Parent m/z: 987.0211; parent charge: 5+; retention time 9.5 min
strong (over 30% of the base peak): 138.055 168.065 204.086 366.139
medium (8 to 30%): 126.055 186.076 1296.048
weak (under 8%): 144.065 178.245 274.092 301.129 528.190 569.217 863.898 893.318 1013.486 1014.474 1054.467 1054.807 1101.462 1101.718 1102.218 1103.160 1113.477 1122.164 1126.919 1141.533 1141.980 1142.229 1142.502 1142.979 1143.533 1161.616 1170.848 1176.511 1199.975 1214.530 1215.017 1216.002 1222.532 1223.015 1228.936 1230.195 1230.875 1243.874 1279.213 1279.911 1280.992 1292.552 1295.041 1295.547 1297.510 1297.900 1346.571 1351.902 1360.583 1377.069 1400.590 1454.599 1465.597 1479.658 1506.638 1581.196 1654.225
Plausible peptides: unassigned

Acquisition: Sample species: Homo sapiens. Conditions of this sample: run type: pooled QC. Enzyme used for proteolysis: trypsin. The instrument in this experiment was Orbitrap Fusion Lumos; ions were fragmented by HCD.